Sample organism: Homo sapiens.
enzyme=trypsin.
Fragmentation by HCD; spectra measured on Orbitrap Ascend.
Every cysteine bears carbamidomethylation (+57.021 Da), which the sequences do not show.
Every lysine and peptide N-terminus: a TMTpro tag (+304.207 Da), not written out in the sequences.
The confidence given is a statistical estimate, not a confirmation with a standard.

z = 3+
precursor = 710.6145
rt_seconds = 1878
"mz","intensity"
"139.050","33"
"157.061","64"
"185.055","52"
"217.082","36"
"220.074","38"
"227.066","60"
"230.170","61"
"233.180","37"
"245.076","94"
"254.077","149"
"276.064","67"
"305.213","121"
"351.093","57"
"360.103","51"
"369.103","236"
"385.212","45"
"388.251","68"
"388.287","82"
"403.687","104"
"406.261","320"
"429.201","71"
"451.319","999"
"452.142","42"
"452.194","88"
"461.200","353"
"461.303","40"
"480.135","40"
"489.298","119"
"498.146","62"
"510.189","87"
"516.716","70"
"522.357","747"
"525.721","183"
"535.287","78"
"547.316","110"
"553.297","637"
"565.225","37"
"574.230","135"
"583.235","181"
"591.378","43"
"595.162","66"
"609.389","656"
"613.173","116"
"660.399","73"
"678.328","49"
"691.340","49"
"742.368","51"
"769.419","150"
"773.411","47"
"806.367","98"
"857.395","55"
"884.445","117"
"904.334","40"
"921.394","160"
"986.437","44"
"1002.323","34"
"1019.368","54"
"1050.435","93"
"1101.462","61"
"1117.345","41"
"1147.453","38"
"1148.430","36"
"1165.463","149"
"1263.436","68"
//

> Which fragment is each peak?
mz,ion
217.082,internal-DE-CO
227.066,internal-DE-H2O
245.076,internal-DE
276.064,internal-DC
305.213,tag ion
360.103,internal-DDE
385.212,y4++
406.261,b1+
451.319,y1+
489.298,b2-CH4SO+
522.357,y2+
535.287,b2-H2O+
553.297,b2+
591.378,y3-H2O+
609.389,y3+
769.419,y4+
884.445,y5+
1002.323,b5+
1019.368,b6-H3PO4+
1117.345,b6+
1263.436,b8-H3PO4+

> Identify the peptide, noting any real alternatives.
1. TM[+15.9949]S[+79.9663]S[+79.9663]DDEDCSAK, almost certain